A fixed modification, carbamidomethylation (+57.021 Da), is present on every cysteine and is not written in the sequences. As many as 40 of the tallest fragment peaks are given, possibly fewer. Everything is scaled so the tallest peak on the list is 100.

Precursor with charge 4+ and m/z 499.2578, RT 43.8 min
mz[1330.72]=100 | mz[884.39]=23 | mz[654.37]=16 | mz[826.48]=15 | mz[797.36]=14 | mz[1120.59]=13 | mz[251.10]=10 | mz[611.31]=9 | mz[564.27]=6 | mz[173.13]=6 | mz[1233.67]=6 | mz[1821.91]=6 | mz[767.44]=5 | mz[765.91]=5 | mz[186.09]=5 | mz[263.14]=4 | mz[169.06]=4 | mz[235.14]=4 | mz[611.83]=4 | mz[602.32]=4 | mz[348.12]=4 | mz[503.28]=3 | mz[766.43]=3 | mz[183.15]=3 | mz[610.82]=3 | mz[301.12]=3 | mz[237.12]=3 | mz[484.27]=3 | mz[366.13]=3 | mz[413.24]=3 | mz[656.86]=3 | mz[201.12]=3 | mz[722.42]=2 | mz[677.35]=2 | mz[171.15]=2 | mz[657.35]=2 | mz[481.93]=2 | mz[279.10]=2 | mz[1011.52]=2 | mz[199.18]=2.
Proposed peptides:
  GQDYSLPIDTHIGIAHTR (confidence 0.99)
Molecular formula: C87H136N26O28; Calculated monoisotopic mass: 1993.0017 Da; Matched intensity: 64%; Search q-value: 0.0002; From protein: glutamine--fructose-6-phosphate transaminase (isomerizing) (Gfat2, Q9VAW3); Taxon: Drosophila melanogaster
What each peak is: 169.06 [b2-NH3] | 173.13 [SL-CO internal] | 186.09 [b2] | 201.12 [SL internal] | 251.10 [YS internal] | 279.10 [DY internal] | 301.12 [b3] | 348.12 [DYS-H2O internal] | 366.13 [DYS internal] | 481.93 [y13^3+] | 484.27 [y4] | 503.28 [y9^2+] | 654.37 [y6] | 656.86 [y12-H2O^2+] | 657.35 [y12-NH3^2+] | 722.42 [y13^2+] | 765.91 [y14^2+] | 767.44 [y7] | 1120.59 [y10] | 1233.67 [y11] | 1330.72 [y12]

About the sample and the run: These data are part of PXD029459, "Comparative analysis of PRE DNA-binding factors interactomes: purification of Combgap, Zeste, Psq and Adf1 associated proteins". The sample derives from Drosophila melanogaster. Sample conditions: strain: S2 cells; material: nuclear extract; extract: immunoprecipitation eluate. Protein cleavage by trypsin. Data were collected on Orbitrap Fusion Lumos.